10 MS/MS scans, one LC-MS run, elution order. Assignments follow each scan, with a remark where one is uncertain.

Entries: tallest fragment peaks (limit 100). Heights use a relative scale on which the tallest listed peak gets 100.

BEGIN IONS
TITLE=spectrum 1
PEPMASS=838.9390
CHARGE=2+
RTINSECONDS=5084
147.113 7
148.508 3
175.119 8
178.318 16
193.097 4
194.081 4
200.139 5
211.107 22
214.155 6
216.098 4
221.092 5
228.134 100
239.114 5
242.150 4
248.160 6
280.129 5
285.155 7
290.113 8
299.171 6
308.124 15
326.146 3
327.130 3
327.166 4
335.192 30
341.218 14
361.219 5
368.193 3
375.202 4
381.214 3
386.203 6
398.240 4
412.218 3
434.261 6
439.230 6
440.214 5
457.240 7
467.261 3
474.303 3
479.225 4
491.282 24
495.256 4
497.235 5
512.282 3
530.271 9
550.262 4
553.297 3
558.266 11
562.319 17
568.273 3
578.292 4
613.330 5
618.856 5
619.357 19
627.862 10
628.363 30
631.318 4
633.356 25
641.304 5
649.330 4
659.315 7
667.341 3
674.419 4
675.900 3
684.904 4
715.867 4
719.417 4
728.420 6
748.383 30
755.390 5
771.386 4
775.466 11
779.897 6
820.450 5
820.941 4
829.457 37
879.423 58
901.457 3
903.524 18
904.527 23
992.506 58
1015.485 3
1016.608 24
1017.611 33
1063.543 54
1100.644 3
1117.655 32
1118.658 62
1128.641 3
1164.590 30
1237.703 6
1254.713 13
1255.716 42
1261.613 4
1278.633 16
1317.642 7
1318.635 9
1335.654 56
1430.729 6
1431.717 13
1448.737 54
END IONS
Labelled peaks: 228.13 b2 | 879.42 y9 | 992.51 y10 | 1335.65 y14 | 1063.54 y11 | 1448.74 y15 | 335.19 y3 | 748.38 y8 | 1164.59 y12 | 633.36 y7 | 491.28 y5 | 211.11 b2-NH3 | 562.32 y6 | 1278.63 y13 | 341.22 b3 | 1431.72 y15-NH3 | 1318.64 y14-NH3 | 285.16 internal LGN | 1317.64 y14-H2O | 147.11 y1 | 386.20 internal LGNT | 1430.73 y15-H2O | 434.26 y4 | 214.16 internal QL-CO | 779.90 y16-H2O(2+) | 248.16 y2 | 299.17 internal QLG | 613.33 b6 | 440.21 y9(2+) | 200.14 a2 | 715.87 y15-H2O(2+) | 242.15 internal QL | 216.10 internal NT | 1261.61 y13-NH3 | 495.26 b5-NH3 | 398.24 b4 | 381.21 b4-NH3 | 512.28 b5 | 667.34 b7-NH3
Candidate: VQLGNTALMDAAGVSTK as its M+1 isotope
Match confidence: confident
Alternatives: none
Chemical formula: C70H122N20O25S
Share of listed intensity explained: 55%
Precursor neutral mass: 1675.863 Da (M+1 peak)
Order taken from the database: V1-Q2

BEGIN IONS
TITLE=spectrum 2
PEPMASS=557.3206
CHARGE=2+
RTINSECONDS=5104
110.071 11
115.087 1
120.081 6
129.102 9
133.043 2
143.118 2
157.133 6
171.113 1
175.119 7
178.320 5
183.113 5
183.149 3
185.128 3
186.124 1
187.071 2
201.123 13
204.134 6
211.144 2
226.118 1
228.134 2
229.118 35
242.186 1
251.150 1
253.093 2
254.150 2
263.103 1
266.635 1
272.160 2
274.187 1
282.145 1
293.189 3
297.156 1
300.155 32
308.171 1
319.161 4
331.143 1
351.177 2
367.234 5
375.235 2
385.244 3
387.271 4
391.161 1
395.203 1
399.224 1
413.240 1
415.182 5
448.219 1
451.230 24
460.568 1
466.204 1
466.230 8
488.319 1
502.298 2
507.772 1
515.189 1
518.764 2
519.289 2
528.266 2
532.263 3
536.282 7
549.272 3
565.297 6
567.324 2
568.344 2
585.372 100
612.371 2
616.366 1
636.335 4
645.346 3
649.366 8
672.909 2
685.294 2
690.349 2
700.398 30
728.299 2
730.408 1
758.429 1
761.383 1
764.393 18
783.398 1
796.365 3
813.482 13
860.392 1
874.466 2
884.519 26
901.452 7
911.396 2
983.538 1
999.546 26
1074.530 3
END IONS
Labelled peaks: 585.37 y5 | 229.12 b2 | 300.16 b3 | 700.40 y6 | 884.52 y8 | 999.55 y9 | 201.12 a2 | 813.48 y7 | 175.12 y1 | 157.13 internal AL-CO | 415.18 internal DALD | 185.13 internal AL | 293.19 y5(2+) | 183.15 internal PL-CO | 385.24 a4 | 187.07 internal DA | 375.24 y3 | 568.34 y5-NH3 | 211.14 internal PL | 528.27 b5 | 272.16 a3 | 488.32 y4 | 282.15 b3-H2O | 274.19 y2 | 413.24 b4
Candidate: IDALDPLTVR as its M+1 isotope
Match confidence: confident
Alternatives: none
Chemical formula: C49H85N13O16
Share of listed intensity explained: 60%
Precursor neutral mass: 1112.627 Da (M+1 peak)
Order taken from the database: none

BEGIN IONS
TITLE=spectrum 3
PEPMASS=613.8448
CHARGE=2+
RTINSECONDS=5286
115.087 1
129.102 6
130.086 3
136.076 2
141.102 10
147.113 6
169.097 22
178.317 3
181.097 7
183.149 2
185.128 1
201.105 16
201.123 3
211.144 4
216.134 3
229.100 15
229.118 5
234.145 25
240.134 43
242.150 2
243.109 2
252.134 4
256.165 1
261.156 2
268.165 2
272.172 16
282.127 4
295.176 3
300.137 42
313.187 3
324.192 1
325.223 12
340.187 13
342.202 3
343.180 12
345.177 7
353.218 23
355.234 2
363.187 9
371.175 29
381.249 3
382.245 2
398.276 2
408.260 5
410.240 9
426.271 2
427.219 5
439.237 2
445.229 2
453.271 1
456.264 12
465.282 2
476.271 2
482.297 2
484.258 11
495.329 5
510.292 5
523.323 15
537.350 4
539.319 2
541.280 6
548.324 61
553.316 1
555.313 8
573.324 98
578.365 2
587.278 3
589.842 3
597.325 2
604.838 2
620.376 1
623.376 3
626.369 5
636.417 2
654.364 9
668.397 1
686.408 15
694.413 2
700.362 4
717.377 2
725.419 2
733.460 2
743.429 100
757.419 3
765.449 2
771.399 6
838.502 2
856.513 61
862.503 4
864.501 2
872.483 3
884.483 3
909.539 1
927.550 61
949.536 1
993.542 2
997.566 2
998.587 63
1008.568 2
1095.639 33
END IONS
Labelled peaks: 272.17 y2 | 771.40 y7 | 229.12 b2 | 700.36 y6 | 884.48 y8 | 201.12 a2 | 587.28 y5 | 342.20 b3 | 997.57 y9 | 324.19 b3-H2O
Candidate: EVLLALAEDPR as its M+1 isotope
Match confidence: doubtful
Alternatives: none
Precursor neutral mass: 1225.675 Da (M+1 peak)

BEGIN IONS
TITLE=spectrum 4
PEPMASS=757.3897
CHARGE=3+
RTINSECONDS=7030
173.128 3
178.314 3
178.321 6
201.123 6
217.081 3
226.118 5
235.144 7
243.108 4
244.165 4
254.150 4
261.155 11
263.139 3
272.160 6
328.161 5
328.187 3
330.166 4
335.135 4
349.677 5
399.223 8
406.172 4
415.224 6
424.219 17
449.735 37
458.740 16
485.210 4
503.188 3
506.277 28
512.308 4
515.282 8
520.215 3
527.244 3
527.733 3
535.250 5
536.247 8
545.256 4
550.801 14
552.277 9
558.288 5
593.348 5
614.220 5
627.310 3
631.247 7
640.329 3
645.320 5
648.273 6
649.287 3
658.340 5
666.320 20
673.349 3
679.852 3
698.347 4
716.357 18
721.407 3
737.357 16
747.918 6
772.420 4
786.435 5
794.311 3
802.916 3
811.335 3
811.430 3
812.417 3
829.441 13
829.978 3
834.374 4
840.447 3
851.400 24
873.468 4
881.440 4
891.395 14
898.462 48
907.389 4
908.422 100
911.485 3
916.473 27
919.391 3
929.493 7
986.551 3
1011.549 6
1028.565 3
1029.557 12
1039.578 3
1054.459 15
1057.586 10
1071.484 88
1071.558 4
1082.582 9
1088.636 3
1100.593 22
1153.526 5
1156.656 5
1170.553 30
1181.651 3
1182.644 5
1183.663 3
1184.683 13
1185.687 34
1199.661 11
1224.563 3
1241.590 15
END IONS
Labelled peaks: 908.42 y8 | 1071.48 y9 | 898.46 b9-H2O | 449.74 b9-H2O(2+) | 1170.55 y10 | 506.28 b10-H2O(2+) | 916.47 b9 | 851.40 y7 | 1100.59 b11 | 666.32 y5 | 716.36 b7 | 424.22 y3 | 458.74 b9(2+) | 737.36 y6 | 1054.46 y9-NH3 | 1241.59 y11 | 550.80 b11(2+) | 891.40 y8-NH3 | 829.44 b8 | 1029.56 b10 | 261.16 y2 | 1199.66 b12 | 1082.58 b11-H2O | 552.28 y4 | 515.28 b10(2+) | 536.25 y9(2+) | 235.14 internal VY-CO | 415.22 b8(2+) | 201.12 internal LS | 1011.55 b10-H2O | 272.16 internal LSA | 349.68 b7-H2O(2+) | 535.25 y4-NH3 | 558.29 b5 | 645.32 b6 | 1182.64 b12-NH3 | 1153.53 y10-NH3 | 330.17 internal DTL | 243.11 internal NQ | 834.37 y7-NH3 | 406.17 internal NQY | 335.14 internal YGN | 254.15 internal LSA-H2O | 698.35 b7-H2O | 673.35 b13-NH3(2+) | 1181.65 b12-H2O | 627.31 b6-H2O | 173.13 internal LS-CO | 802.92 b16(2+) | 649.29 y5-NH3 | 1224.56 y11-NH3 | 812.42 b8-NH3 | 811.43 b8-H2O | 527.73 y9-NH3(2+) | 263.14 internal VY | 520.22 internal NQYN | 217.08 internal DT
Candidate: (+43.01)-KGDTLSAISLAVYGNANQYNK
Match confidence: leaning
Alternatives: none
Precursor neutral mass: 2269.147 Da

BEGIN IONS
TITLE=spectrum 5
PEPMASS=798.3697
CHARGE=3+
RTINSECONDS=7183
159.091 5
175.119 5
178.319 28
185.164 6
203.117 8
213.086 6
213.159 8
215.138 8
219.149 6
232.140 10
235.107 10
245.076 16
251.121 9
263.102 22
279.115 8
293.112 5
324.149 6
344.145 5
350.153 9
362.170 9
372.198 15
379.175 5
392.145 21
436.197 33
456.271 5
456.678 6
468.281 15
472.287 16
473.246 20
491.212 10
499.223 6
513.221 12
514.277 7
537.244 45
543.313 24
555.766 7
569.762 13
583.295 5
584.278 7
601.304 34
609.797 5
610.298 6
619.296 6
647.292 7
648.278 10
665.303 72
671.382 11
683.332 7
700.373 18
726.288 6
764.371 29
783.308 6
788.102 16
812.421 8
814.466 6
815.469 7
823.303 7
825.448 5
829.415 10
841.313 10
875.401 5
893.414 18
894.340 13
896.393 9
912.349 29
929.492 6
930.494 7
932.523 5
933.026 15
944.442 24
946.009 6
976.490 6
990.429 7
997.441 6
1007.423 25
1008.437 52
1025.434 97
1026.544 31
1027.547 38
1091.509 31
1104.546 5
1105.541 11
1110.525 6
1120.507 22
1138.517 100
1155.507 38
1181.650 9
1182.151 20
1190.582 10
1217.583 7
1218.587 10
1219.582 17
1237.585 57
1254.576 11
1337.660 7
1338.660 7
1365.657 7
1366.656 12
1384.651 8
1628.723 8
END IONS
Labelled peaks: 1138.52 b10 | 1025.43 b9 | 665.30 y6 | 1237.59 b11 | 1008.44 y9 | 537.24 y5 | 1155.51 y10 | 601.30 y6-CH4SO | 436.20 y4 | 1091.51 y10-CH4SO | 912.35 b8 | 764.37 y7 | 1007.42 b9-H2O | 944.44 y9-CH4SO | 263.10 internal FD | 1120.51 b10-H2O | 392.15 internal FDE | 473.25 y5-CH4SO | 700.37 y7-CH4SO | 893.41 y8 | 1219.58 b11-H2O | 245.08 internal DE | 372.20 y4-CH4SO | 894.34 b8-H2O | 569.76 b10(2+) | 513.22 b9(2+) | 1254.58 y11 | 491.21 internal VFDE | 1190.58 y11-CH4SO | 232.14 y2 | 829.42 y8-CH4SO | 235.11 internal FD-CO | 841.31 b7 | 648.28 y6-NH3 | 362.17 internal VFD | 213.16 internal LV | 1628.72 b14 | 1384.65 b12 | 215.14 a2 | 823.30 b7-H2O | 647.29 y6-H2O | 990.43 y9-H2O | 185.16 internal LV-CO | 324.15 y6-H2O(2+) | 1110.53 a10 | 997.44 a9 | 619.30 b11(2+) | 726.29 b6 | 456.68 b8(2+) | 175.12 y1 | 875.40 y8-H2O | 379.18 y3 | 344.15 internal DEV
Candidate: ELC(+57.02)DAHDALLVFDEVQTGM(+15.99)GR as its M+1 isotope
Match confidence: confident
Alternatives: none
Chemical formula: C100H158N28O36S2
Share of listed intensity explained: 70%
Precursor neutral mass: 2392.087 Da (M+1 peak)
Order taken from the database: E1-H6

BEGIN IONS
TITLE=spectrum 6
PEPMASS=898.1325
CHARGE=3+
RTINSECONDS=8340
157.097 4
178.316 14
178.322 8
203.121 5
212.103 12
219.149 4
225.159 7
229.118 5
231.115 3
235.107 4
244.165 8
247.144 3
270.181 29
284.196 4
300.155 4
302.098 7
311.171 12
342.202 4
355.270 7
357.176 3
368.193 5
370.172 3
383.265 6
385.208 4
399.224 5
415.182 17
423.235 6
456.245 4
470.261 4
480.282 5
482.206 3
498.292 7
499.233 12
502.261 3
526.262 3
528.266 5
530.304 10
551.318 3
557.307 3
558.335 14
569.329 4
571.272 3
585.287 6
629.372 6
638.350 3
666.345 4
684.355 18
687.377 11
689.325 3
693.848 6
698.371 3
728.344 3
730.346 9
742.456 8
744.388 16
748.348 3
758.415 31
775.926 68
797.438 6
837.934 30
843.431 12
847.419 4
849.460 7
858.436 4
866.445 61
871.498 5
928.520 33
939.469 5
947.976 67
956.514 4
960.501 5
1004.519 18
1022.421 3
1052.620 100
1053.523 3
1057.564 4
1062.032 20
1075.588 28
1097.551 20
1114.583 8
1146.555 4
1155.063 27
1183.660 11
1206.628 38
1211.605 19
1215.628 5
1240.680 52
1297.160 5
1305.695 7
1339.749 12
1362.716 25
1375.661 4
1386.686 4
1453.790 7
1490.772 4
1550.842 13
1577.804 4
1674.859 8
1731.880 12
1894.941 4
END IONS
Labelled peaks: 947.98 y18(2+) | 866.45 y17(2+) | 1206.63 y11 | 928.52 y9 | 758.42 y7 | 837.93 y16(2+) | 270.18 b3 | 1075.59 y10 | 1155.06 y22(2+) | 1362.72 y13 | 1097.55 y21(2+) | 1062.03 y20(2+) | 1211.61 y23(2+) | 1004.52 y19(2+) | 684.36 b7 | 415.18 internal LDAD | 558.34 y5 | 1731.88 y17 | 687.38 y6 | 1114.58 b11 | 244.17 y2 | 1674.86 y16 | 302.10 internal DAD | 498.29 b5 | 1305.70 y12 | 355.27 a4 | 383.27 b4 | 797.44 b8 | 480.28 b5-H2O | 871.50 y8 | 203.12 internal VM-CO | 939.47 y18-NH3(2+) | 399.22 internal GILD | 229.12 internal LD | 960.50 b9 | 300.16 internal LDA | 1490.77 y14 | 569.33 b6 | 284.20 internal GIL | 1386.69 b14 | 1894.94 y18 | 1577.80 y15 | 666.35 b7-H2O | 342.20 internal ILD | 157.10 b2 | 1146.56 y22-NH3(2+) | 551.32 b6-H2O | 370.17 internal GPSQ | 1053.52 y20-NH3(2+) | 231.12 internal VM
Candidate: VGILDADIYGPSQGVMFGIAEGTRPK as its M+1 isotope
Match confidence: confident
Alternatives: none
Chemical formula: C120H191N31O37S
Share of listed intensity explained: 57%
Precursor neutral mass: 2691.376 Da (M+1 peak)
Order taken from the database: V1-G2, G22-R24, P25-K26

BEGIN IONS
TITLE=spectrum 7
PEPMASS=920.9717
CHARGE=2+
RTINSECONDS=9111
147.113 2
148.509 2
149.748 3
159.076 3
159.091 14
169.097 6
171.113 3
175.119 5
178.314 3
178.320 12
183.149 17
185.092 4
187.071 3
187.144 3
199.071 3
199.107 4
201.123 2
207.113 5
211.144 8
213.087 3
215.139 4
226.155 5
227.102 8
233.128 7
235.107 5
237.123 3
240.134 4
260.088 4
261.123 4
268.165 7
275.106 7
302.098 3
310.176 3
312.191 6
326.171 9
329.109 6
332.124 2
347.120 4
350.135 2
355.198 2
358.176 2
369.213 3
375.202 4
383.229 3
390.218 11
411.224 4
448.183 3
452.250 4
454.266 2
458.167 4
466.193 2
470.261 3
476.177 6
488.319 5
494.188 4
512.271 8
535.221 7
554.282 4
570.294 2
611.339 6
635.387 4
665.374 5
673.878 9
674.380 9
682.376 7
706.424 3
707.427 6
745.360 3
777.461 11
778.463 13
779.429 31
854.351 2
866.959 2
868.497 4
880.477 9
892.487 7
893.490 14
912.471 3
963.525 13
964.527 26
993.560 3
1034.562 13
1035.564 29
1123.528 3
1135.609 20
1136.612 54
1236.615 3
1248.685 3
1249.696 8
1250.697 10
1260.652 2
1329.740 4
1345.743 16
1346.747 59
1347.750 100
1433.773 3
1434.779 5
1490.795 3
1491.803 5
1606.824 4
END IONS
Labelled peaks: 1347.75 y13 2nd isotope | 1346.75 y13 isotope | 1136.61 y11 isotope | 1035.56 y10 isotope | 964.53 y9 isotope | 1135.61 y11 | 1345.74 y13 | 893.49 y8 isotope | 963.53 y9 | 778.46 y7 isotope | 1034.56 y10 | 777.46 y7 | 1250.70 y12 2nd isotope | 1249.70 y12 isotope | 892.49 y8 | 476.18 b5-H2O | 707.43 y6 isotope | 235.11 b2 | 175.12 y1 | 207.11 a2 | 488.32 y4 | 635.39 y5 | 494.19 b5 | 706.42 y6 | 1248.69 y12 | 466.19 a5 | 350.14 b3 | 332.12 b3-H2O
Candidate: FSDGSPITAADAAFSLLR as its M+2 isotope
Match confidence: confident
Alternatives: none
Chemical formula: C82H127N21O27
Share of listed intensity explained: 55%
Precursor neutral mass: 1839.929 Da (M+2 peak)
Order taken from the database: F1-S2, G4-S5, S15-L17

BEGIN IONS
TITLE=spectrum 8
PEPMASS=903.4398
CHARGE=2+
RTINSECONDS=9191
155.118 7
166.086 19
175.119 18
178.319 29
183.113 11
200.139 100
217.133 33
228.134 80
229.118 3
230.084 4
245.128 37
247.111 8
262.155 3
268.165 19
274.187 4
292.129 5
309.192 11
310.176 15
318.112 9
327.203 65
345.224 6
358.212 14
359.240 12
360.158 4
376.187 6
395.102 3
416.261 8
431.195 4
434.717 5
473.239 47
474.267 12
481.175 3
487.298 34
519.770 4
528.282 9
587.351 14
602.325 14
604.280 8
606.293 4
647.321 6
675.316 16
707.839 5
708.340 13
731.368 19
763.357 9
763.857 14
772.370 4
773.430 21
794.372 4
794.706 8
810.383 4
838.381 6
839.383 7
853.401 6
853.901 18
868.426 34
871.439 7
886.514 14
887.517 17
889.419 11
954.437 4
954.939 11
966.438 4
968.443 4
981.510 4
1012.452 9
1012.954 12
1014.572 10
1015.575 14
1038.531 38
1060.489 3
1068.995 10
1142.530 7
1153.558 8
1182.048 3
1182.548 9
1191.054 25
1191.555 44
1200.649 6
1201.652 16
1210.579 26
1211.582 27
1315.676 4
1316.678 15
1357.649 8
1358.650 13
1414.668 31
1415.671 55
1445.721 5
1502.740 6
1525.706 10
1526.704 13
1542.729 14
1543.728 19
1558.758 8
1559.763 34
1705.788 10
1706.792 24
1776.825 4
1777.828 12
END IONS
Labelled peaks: 1559.76 y13 isotope | 1706.79 y14 isotope | 773.43 y6 | 175.12 y1 | 853.90 y14(2+) isotope | 887.52 y7 isotope | 1201.65 y9 isotope | 1316.68 y10 isotope | 587.35 y5 | 1015.58 y8 isotope | 886.51 y7 | 359.24 y3 | 474.27 y4 | 183.11 b2-CH4SO | 1705.79 y14 | 1014.57 y8 | 1558.76 y13 | 247.11 b2 | 853.40 y14(2+) | 1200.65 y9 | 1315.68 y10 | 968.44 b9-CH4SO
Candidate: VM(+15.99)GGEDWQLWIDALR as its M+1 isotope
Match confidence: fairly confident
Alternatives: none
Chemical formula: C81H121N21O24S
Share of listed intensity explained: 19%
Precursor neutral mass: 1804.865 Da (M+1 peak)
Order taken from the database: G3-E5, A13-L14

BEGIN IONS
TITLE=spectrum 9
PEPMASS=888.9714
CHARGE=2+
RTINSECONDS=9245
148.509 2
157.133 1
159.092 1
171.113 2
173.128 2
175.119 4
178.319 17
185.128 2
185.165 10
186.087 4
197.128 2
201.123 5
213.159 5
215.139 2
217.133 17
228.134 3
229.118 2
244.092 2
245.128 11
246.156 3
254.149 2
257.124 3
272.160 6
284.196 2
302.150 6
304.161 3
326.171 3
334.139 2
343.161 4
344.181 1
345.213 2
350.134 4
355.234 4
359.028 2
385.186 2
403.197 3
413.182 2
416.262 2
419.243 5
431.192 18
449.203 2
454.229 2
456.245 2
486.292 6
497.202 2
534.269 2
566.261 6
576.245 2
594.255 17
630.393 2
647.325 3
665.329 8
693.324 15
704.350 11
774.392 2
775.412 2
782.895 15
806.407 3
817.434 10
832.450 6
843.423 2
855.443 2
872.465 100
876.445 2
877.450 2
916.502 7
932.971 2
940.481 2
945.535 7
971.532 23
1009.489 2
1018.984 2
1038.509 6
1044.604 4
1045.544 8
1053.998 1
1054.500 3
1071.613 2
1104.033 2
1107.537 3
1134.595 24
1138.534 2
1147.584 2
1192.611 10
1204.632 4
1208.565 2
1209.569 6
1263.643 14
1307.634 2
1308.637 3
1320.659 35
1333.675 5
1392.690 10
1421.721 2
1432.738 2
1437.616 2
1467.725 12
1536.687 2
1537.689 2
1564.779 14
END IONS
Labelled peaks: 1263.64 y12 | 704.35 y7 | 1392.69 y13 | 817.43 y8 | 1192.61 y11 | 1045.54 y10 | 916.50 y9 | 272.16 b3 | 201.12 b2 | 175.12 y1 | 647.33 y6 | 246.16 y2 | 416.26 y4 | 843.42 b8-H2O | 173.13 a2 | 254.15 b3-H2O
Candidate: SLAIEAFEVLGC(+57.02)AGLAR
Match confidence: fairly confident
Alternatives: none
Chemical formula: C78H129N21O24S
Share of listed intensity explained: 16%
Precursor neutral mass: 1775.928 Da
Order taken from the database: S1-L2, C12-A13, G14-L15
Likely co-fragmented peptide: LVPFGEYVPLQDMLR, 2+, precursor 888.97. Ions: 213.16 b2 | 419.24 y3 | 534.27 y4 | 775.41 y6 | 806.41 b7 | 872.47 y7 | 971.53 y8 | 1134.60 y9 | 1320.66 y11 | 1467.73 y12 | 1564.78 y13

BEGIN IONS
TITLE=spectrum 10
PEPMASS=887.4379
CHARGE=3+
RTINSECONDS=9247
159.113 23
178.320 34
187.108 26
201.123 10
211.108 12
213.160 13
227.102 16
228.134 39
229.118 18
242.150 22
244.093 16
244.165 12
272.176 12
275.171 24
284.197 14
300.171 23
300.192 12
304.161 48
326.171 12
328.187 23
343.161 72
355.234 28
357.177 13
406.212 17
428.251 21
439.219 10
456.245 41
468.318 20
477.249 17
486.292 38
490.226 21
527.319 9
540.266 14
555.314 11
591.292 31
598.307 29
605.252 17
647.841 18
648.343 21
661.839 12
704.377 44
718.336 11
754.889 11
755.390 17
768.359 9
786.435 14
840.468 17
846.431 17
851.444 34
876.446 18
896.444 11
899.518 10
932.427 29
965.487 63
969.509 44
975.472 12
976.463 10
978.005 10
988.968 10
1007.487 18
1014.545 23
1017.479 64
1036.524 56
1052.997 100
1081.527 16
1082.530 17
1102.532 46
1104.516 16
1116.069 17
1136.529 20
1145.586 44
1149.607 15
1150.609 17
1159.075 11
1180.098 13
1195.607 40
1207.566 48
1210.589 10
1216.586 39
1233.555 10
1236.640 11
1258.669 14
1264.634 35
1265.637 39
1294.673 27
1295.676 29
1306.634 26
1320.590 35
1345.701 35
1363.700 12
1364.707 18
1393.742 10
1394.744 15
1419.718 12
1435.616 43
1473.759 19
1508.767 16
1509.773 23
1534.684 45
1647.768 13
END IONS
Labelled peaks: 1053.00 y19(2+) | 343.16 b3 | 1017.48 y18(2+) | 304.16 y2 | 1102.53 y20(2+) | 1534.68 y13 | 1435.62 y12 | 456.25 b4 | 228.13 b2 | 1216.59 y22(2+) | 1320.59 y11 | 932.43 y16(2+) | 328.19 internal DLV | 242.15 internal AGL | 490.23 y4 | 428.25 a4 | 605.25 y5 | 846.43 y7 | 1104.52 y9 | 284.20 internal LVA | 357.18 internal QDL | 1647.77 y14 | 975.47 y8 | 211.11 b2-NH3 | 718.34 y6 | 1159.08 y21(2+) | 555.31 b5 | 988.97 y17(2+) | 1233.56 y10 | 439.22 b4-NH3 | 527.32 a5
Candidate: VQDLVAGLSEIVDSEEEKLDADER as its M+1 isotope
Match confidence: confident
Alternatives: none
Chemical formula: C111H183N29O46
Share of listed intensity explained: 37%
Precursor neutral mass: 2659.292 Da (M+1 peak)
Order taken from the database: V1-Q2, S9-E10, A21-D22, E23-R24

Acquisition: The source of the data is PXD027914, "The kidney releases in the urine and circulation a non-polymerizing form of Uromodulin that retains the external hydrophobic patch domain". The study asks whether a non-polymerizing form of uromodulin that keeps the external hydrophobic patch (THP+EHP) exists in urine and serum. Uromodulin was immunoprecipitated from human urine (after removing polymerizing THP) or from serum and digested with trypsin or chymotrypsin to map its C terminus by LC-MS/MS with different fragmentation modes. Conditions of this sample: organism: Homo sapiens; method: Orbitrap Fusion Lumos, trypsin digest, EThcD. Peptides were produced with trypsin as the protease. Note that fragmentation was by HCD.